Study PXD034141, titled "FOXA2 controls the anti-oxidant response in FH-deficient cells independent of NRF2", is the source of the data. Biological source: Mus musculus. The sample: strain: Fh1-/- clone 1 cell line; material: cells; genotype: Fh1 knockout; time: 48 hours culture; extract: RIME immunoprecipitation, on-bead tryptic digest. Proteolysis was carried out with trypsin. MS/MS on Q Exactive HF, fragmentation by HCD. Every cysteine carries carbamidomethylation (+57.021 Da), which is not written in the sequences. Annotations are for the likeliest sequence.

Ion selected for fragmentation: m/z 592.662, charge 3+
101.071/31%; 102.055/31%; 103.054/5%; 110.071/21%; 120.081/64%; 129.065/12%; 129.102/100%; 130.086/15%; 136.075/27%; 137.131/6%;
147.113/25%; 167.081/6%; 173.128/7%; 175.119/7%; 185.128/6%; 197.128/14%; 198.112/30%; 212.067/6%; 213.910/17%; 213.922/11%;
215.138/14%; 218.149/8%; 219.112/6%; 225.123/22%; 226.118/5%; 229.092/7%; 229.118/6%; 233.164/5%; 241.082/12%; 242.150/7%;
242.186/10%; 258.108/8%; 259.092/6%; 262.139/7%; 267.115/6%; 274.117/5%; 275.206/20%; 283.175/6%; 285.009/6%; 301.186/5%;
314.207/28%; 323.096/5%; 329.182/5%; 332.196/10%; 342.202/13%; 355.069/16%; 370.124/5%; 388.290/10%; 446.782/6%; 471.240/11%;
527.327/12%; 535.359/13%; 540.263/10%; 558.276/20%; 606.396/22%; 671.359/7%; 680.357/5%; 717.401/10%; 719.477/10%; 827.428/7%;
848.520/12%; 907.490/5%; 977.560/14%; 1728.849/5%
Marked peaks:
147.113: y1 +K
275.206: y2 +K
388.290: y3 +L
535.359: y4 +F
606.396: y5 +A
719.477: y6 +I
848.520: y7 +E
977.560: y8 +E
342.202: b2 +K(glut)V
471.240: b3 +E
558.276: b4 +S
671.359: b5 +L
129.102: y1-H2O
130.086: y1-NH3
540.263: b4-H2O
215.138: a1
314.207: a2
329.182: SLQ internal
332.196: IAF internal
101.071: imm. Q
102.055: imm. E
120.081: imm. F
Candidate: K(glut)VESLQEEIAFLKK 90%
Mods: glutarylation on K1; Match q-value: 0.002; From protein: Vimentin (Vim, P20152); Location: 223-236; Protein's organism: Mus musculus; Residues whose order the peaks leave open: K1-V2